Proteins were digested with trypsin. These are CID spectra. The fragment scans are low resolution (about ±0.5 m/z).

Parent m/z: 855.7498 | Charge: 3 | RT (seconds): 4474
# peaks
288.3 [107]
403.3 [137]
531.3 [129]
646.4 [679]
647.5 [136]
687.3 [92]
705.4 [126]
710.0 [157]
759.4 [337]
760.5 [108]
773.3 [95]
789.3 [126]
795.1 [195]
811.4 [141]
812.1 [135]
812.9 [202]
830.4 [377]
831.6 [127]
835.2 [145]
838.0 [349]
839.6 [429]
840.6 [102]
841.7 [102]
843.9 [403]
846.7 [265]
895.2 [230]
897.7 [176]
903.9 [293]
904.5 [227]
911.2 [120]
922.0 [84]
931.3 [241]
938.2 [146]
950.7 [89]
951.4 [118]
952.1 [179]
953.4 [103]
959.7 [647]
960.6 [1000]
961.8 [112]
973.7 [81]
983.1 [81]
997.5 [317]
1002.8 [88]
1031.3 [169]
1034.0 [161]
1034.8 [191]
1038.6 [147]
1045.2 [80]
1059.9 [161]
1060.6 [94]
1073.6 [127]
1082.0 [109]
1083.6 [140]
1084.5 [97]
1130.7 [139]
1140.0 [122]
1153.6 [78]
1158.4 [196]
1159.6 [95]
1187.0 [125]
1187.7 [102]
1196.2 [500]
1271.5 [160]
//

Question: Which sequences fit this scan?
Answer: SATTENTPDGAIIFSTEAIDQDLR - 0.99

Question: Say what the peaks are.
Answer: 288.3 [y(2)]; 403.3 [y(3)]; 531.3 [y(4)]; 646.4 [y(5)]; 647.5 [y(5) M+1]; 687.3 [b(7)-18]; 705.4 [b(7)]; 710.0 [b(14)^2]; 759.4 [y(6)]; 760.5 [y(6) M+1]; 795.1 [b(16)-18^2]; 830.4 [y(7)]; 831.6 [y(7) M+1]; 895.2 [b(18)-18^2]; 903.9 [b(18)^2]; 931.3 [y(17)^2]; 959.7 [y(8)]; 960.6 [b(19)^2]; 1038.6 [y(19)^2]; 1060.6 [y(9)]; 1082.0 [b(21)^2]; 1153.6 [y(21)^2]; 1158.4 [b(12)]; 1159.6 [b(12) M+1]; 1196.2 [b(23)^2]; 1271.5 [b(13)]

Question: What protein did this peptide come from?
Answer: Protocadherin Fat 4 (CGI_10011029, K1QB61), residues 2459 to 2482.

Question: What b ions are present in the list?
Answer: b7, b12, b13, b14, b18, b19, b21 and b23.